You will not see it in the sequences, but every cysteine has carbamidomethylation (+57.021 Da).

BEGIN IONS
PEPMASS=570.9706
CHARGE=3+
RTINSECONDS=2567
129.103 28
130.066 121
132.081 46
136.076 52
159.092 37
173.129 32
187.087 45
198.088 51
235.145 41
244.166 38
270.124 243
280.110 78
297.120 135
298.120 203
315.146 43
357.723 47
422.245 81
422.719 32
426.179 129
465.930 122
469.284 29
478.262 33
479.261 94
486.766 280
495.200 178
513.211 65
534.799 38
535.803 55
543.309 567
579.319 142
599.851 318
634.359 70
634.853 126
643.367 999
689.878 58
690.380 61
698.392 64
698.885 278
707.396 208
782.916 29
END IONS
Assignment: [Gln->pyro-Glu]-QWQSLIEESARRPK (near certain)
Mods: cyclisation to pyroglutamate on the N-terminus; Theoretical neutral mass: 1709.8849 Da; Error: +3.0 ppm; Matched intensity: 78%; Cleavages seen: 8 of 13; From protein: Serine/threonine-protein kinase PAK 4 (PAK4, O96013); Neutral mass: 1709.890 Da; Order not fixed by the main ion series: Q1-W2, S9-R12, P13-K14
Annotated peaks: y2 244.17, y6++ 357.72, y7++ 422.25, y8++ 486.77, y9++ 543.31, y10++ 599.85, y11++ 643.37, y12++ 707.40, b2 298.12, b3 426.18, b4 513.21, y1-H2O 129.10, y9-NH3++ 534.80, y11-H2O++ 634.36, y11-NH3++ 634.85, y12-H2O++ 698.39, y12-NH3++ 698.89, b2-H2O 280.11, b4-H2O 495.20, a2 270.12, internal-WQ 315.15, Imm-W 159.09

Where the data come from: Species of origin: Homo sapiens. The digesting enzyme was trypsin. Precursors were fragmented using HCD.